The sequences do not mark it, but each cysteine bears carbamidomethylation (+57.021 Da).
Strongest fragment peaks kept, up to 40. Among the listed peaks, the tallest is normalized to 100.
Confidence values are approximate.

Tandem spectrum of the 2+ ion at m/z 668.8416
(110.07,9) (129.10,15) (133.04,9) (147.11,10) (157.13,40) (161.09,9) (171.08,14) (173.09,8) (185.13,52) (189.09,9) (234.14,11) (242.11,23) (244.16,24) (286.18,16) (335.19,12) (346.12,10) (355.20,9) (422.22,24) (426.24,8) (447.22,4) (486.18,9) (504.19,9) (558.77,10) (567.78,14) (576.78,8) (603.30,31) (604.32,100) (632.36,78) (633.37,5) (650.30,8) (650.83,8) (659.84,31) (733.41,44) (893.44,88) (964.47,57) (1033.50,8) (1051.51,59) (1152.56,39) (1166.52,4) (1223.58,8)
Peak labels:
129.10: y1-18
133.04: Imm-C(cam)
147.11: y1
157.13: a2
161.09: int(TS-28)
171.08: int(TS-18)
173.09: int(AT)
185.13: b2
189.09: int(TS)
234.14: y2
286.18: b3
335.19: y3
355.20: b4-18
422.22: y4
426.24: b5-18
447.22: y8^2
567.78: y11-18^2
576.78: y11^2
632.36: y6
633.37: y6 13C
659.84: p-18^2
733.41: y7
893.44: y8
964.47: y9
1033.50: y10-18
1051.51: y10
1152.56: y11
Candidate: LATSACTPISTSK [99%]
Modified residues: only the fixed ones | Calculated monoisotopic mass: 1335.6704 Da | Precursor mass error: -1.3 ppm | Matched intensity: 73% | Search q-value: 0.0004 | Neutral mass: 1335.669 Da | Peptide ends: one end was not made by the enzyme | Order taken from the database: L1-A2, P8-I9

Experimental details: Sample details: run type: standard; material: synthetic tryptic peptide pool. Instrument used: Orbitrap Fusion ETD. Fragmentation used: HCD. These are synthetic peptides, not a digest.